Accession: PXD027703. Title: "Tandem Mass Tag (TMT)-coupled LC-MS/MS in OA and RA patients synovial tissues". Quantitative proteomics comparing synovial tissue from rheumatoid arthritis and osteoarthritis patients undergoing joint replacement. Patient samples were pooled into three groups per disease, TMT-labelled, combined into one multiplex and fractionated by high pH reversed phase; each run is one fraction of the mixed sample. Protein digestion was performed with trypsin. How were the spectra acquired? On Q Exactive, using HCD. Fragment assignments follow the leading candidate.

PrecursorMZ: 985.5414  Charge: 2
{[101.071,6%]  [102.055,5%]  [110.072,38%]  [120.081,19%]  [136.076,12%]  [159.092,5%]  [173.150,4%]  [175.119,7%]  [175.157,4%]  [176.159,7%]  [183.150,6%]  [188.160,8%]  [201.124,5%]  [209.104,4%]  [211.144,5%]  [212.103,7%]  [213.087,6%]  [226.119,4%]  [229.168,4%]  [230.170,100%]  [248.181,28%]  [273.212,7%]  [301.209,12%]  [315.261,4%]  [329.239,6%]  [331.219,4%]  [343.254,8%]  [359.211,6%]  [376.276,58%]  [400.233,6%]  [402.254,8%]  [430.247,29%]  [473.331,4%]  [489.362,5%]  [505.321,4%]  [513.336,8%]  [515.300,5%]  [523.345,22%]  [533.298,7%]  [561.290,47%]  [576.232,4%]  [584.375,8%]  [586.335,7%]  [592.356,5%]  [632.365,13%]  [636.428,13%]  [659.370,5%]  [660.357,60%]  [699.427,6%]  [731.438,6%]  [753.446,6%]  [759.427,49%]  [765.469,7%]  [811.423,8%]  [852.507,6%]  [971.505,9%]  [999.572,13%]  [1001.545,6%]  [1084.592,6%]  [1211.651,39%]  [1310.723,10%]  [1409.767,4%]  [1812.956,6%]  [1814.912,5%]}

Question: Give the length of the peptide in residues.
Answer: Its length is 13 residues.

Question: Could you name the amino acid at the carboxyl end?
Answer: Lysine, i.e. K.

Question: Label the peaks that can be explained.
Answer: 102.06 -> immonium E, 120.08 -> immonium F, 213.09 -> internal PD, 230.17 -> intact tag, 273.21 -> a1, 301.21 -> b1, 376.28 -> y1, 402.25 -> a2, 430.25 -> b2, 523.35 -> y2, 533.30 -> a3, 561.29 -> b3, 576.23 -> internal PDFSE, 632.37 -> a4, 636.43 -> y3, 660.36 -> b4, 759.43 -> b5, 765.47 -> y4, 852.51 -> y5, 971.51 -> b7, 999.57 -> y6, 1211.65 -> y8, 1310.72 -> y9

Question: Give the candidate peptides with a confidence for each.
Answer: [+229.1629]-AEMVVPDFSELFK[+229.1629] (high)

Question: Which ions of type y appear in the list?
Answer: y1, y2, y3, y4, y5, y6, y8 and y9.

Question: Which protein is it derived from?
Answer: Endoplasmic reticulum transmembrane helix translocase (ATP13A1, Q9HD20), residues 227 to 239.

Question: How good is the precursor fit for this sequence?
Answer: Theoretical m/z = 985.5391, thus error = +2.3 ppm.

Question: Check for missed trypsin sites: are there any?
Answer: No, none.